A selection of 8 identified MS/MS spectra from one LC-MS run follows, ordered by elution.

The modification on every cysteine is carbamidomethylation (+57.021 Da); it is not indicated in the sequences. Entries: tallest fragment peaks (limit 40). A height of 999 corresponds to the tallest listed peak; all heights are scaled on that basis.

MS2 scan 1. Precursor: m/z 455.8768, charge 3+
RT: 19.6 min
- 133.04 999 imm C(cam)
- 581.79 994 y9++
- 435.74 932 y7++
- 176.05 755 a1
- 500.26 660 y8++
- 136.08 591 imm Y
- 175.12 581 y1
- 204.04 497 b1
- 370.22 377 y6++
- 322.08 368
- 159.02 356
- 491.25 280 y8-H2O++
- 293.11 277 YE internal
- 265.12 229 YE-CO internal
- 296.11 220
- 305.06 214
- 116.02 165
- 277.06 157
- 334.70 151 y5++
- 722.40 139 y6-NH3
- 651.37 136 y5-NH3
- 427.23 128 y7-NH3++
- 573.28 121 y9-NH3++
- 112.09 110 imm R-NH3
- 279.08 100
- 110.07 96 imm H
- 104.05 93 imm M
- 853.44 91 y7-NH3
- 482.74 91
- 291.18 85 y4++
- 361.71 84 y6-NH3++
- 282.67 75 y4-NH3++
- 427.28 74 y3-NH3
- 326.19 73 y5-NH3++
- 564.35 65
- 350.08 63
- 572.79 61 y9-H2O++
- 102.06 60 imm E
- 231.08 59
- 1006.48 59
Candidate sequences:
1. [Carbamyl]-CYEMASHLRR (99%)

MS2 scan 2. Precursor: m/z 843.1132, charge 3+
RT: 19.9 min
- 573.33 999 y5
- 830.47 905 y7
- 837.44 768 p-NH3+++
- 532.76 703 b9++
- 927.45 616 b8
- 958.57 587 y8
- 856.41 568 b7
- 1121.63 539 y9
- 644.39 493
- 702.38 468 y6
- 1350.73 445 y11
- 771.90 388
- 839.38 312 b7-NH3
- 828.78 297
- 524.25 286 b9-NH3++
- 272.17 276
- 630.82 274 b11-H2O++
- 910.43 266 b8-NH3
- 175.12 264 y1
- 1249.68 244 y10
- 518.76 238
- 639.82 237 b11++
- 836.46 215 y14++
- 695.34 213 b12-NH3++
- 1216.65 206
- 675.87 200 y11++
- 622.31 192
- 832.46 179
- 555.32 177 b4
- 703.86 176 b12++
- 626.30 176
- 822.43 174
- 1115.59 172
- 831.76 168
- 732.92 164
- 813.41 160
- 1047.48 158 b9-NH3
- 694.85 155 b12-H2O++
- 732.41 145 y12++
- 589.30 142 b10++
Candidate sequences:
1. [Carbamyl]-RLLEGEDAHLTQYKKEPVTTR (99%)

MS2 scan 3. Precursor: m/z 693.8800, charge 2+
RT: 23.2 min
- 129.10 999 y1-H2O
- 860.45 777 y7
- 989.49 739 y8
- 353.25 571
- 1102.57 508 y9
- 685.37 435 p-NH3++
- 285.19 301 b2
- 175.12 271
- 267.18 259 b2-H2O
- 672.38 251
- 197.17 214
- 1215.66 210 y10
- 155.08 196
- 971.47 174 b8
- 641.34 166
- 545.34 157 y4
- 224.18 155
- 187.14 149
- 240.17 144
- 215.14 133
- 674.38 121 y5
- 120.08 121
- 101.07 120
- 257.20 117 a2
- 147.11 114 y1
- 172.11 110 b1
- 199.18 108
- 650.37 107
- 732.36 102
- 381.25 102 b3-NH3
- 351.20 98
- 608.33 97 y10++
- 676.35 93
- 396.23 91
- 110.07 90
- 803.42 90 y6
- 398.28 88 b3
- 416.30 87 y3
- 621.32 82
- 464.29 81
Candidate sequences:
1. [Carbamyl]-KLLEGEEERLK (99%)

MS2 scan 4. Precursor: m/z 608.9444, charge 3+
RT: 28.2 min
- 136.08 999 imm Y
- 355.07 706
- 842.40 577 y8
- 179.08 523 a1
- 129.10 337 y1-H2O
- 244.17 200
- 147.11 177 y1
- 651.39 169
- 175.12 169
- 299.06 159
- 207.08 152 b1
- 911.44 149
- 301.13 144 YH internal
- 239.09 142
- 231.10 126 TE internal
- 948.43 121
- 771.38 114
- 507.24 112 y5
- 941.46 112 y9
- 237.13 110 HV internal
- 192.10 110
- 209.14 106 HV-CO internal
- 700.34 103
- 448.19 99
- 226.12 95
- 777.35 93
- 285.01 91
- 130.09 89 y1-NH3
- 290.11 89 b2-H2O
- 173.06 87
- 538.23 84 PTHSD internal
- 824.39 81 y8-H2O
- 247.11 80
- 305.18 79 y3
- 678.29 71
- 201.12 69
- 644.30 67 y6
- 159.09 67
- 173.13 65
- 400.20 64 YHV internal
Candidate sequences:
1. [Carbamyl]-YTEFYHVPTHSDASK (99%)

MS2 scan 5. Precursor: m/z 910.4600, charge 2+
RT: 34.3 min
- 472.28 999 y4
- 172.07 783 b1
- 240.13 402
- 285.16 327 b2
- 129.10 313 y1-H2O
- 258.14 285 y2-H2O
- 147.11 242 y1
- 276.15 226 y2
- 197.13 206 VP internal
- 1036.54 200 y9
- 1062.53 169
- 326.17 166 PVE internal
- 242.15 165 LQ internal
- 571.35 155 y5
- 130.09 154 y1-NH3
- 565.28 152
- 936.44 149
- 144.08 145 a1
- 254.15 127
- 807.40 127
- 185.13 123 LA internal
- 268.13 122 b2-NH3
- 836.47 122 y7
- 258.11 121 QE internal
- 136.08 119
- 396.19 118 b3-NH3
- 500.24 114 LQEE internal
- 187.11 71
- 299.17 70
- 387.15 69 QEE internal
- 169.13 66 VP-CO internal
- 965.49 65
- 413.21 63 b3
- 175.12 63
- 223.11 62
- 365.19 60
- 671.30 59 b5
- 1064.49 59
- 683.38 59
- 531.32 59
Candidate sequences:
1. [Carbamyl]-QLQEELAEHQVPVEK (99%)

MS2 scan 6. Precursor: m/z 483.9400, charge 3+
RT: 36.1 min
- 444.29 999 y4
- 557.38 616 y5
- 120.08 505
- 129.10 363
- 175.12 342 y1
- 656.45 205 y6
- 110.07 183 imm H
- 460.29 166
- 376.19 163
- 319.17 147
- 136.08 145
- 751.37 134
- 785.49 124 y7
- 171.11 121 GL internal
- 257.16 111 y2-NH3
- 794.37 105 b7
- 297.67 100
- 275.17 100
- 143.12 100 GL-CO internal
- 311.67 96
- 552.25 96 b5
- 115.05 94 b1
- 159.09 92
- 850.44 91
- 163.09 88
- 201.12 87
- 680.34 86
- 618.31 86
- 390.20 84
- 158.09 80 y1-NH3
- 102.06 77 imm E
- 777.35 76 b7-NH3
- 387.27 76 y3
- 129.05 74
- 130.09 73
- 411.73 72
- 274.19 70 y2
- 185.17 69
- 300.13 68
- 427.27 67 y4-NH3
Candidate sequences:
1. [Carbamyl]-AKDHGLEVLGLVR (90%)

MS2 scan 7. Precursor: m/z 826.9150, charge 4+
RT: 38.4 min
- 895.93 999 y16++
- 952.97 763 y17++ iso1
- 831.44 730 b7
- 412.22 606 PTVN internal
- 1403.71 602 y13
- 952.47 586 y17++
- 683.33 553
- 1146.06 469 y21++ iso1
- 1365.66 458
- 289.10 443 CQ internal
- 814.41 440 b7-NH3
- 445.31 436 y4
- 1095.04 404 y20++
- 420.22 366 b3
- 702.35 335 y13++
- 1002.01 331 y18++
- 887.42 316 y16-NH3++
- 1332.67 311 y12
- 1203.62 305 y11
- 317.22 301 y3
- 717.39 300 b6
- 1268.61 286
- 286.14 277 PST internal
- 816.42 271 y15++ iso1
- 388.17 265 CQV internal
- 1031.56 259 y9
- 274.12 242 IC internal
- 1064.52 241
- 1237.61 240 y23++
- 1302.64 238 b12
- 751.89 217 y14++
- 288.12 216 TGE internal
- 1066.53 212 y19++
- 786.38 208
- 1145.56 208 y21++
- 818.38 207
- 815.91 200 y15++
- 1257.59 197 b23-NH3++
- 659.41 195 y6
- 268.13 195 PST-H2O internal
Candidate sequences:
1. [Carbamyl]-KTFPTVNPSTGEVICQVAEGDKEDVDKAVK (99%)

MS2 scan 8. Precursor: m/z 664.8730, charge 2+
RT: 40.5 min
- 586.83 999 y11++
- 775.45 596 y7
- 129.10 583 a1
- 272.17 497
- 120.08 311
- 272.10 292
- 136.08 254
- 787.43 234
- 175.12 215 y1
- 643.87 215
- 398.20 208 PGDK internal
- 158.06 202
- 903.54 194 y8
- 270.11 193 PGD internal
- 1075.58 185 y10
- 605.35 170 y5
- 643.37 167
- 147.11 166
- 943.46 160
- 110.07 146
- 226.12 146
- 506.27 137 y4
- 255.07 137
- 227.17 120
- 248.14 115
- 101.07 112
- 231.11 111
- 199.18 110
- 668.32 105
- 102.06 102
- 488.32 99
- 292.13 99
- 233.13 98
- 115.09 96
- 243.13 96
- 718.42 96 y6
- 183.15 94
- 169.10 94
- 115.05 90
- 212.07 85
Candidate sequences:
1. [Carbamyl]-LPGDKGLVLMSR (99%)

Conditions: Biological source: Homo sapiens. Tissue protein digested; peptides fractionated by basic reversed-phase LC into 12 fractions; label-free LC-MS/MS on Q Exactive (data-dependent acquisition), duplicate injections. Digestion enzyme: trypsin. MS2 fragmentation method: HCD.